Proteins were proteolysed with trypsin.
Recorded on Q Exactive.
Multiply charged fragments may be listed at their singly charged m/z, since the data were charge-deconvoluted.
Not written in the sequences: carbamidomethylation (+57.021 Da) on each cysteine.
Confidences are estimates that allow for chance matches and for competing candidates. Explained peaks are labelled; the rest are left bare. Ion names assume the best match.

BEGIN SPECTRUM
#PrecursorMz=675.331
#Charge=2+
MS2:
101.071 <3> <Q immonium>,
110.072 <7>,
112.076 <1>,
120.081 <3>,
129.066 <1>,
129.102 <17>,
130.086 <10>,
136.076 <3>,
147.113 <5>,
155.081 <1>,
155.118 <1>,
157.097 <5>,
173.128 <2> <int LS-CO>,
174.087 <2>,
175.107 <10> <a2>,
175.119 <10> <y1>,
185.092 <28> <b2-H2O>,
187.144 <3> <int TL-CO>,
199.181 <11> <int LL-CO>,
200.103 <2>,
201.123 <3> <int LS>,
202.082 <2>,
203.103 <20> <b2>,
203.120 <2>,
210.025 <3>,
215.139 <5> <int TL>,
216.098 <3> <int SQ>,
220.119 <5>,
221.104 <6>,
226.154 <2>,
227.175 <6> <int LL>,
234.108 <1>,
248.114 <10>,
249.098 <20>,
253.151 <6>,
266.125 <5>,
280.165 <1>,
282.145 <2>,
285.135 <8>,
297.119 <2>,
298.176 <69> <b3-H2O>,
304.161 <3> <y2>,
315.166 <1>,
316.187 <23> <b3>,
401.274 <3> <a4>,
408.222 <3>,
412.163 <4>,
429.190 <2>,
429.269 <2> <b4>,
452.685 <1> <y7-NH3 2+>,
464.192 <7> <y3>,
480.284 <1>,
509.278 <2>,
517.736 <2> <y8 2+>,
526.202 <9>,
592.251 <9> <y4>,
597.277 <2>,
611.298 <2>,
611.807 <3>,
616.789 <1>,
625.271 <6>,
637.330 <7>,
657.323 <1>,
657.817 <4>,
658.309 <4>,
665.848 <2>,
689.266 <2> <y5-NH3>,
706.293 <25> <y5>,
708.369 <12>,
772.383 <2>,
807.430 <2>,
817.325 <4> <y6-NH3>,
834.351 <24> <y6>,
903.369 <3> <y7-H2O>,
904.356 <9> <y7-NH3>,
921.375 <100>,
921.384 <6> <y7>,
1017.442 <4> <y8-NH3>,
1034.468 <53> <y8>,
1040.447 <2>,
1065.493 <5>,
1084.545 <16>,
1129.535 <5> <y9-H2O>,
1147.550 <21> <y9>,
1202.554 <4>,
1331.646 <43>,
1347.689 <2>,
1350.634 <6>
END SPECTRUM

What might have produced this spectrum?
TTLLSQNQCER (0.99)

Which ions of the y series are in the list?
y1, y2, y3, y4, y5, y6, y7, y8 and y9.

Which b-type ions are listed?
b2, b3 and b4.